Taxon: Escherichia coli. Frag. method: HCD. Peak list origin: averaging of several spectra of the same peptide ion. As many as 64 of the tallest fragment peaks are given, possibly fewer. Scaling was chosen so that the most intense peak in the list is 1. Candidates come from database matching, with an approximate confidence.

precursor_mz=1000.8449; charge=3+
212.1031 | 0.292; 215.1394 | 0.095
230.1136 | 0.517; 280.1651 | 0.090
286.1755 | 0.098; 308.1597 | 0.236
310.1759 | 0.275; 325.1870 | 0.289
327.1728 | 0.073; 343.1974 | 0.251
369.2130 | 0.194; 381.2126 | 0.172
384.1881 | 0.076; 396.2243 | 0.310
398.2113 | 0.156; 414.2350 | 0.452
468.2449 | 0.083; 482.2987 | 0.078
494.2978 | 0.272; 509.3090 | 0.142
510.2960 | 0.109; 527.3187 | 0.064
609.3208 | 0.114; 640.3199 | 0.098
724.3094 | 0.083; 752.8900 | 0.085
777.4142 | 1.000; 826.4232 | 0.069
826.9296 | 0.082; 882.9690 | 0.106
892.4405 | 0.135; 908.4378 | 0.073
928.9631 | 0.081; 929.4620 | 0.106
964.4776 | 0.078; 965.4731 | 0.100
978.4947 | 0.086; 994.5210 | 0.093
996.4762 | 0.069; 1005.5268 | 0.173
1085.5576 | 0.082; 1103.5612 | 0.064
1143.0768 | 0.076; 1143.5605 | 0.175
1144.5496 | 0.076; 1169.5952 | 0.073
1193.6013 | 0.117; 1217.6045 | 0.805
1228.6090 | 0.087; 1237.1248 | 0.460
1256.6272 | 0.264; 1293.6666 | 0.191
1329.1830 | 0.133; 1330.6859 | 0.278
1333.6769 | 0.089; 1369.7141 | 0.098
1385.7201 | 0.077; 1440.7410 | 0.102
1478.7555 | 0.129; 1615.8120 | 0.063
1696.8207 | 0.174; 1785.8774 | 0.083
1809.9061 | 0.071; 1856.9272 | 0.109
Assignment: QTLAISTDTLVAGN[+0.9840]HFLPDIDPADLAYK - 99%
Formula: C135H210N32O45 | Intensity explained: 58% | Protein: Thiamine-monophosphate kinase (thiL, P0AGG0) | Organism: Escherichia coli | Stretches of unproven order: Q1-T2, S6-T7, D8-V11, A12-F16, P18-D19, P22-A23, Y27-K28
Peak annotations:
y2 +YK 310.18
y3 +A 381.21
y4 +L 494.30
y5 +D 609.32
y7 +PA 777.41
y8 +D 892.44
y9 +I 1005.53
y11 +PD 1217.60
y12 +L 1330.69
y17(2+) 929.46
y21(2+) 1143.56
b2 +QT 230.11
b3 +L 343.20
b4 +A 414.24
b5 +I 527.32
y23-H2O(2+) 1228.61
b2-H2O 212.10
b3-H2O 325.19
b4-H2O 396.22
b5-H2O 509.31
b5-NH3 510.30
internal TL 215.14
internal TLA 286.18
internal PADLA 468.24